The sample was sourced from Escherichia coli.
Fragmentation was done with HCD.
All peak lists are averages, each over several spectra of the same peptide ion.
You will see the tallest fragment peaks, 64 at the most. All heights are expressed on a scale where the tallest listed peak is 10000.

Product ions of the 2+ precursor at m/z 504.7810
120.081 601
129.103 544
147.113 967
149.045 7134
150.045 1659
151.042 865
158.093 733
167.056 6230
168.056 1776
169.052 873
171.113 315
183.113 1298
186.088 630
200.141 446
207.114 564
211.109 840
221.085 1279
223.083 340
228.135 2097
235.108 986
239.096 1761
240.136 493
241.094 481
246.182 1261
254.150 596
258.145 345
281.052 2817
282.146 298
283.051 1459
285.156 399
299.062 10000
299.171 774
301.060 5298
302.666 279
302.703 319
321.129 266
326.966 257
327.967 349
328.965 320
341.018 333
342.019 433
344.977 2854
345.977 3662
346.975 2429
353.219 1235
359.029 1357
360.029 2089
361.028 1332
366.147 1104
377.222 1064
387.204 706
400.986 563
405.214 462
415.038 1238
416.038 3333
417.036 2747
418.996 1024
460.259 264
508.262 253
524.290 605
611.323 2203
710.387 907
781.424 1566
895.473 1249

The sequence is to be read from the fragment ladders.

Neutral precursor mass: 1007.547 Da, from m/z 504.7810 at charge 2+.

Take water plus a proton (19.018) as the start and read the y series from the C-terminus:
y1 147.113: +128.095 = K
y2 246.182: +99.069 = V
y3 377.222: +131.040 = M
y4 524.290: +147.068 = F
y5 611.323: +87.033 = S
y6 710.387: +99.064 = V
y7 781.424: +71.037 = A
y8 895.473: +114.049 = N
How far from the last y ion to MH+? 113.08 = L/I

In the b series, reading runs from the N-terminus and begins at a proton (1.007):
b2 228.135: +227.128 = perhaps A + R, or L/I + N, or Q + V (order unknown)
b3 299.171: +71.036 = A

The matched sequence, INAVSFMVK, has a theoretical mass of 1007.547 Da. The steps do not tell L from I, so the letters chosen there are not shown by the ladders.

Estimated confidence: very strong, 99%
Fragment annotation:
imm(F): 120.081
y1-H2O: 129.103
y1: 147.113
a2: 200.141
b2-NH3: 211.109
b2: 228.135
y2: 246.182
b3-NH3: 282.146
b3: 299.171
y3: 377.222
y4: 524.290
y5: 611.323
y6: 710.387
y7: 781.424
y8: 895.473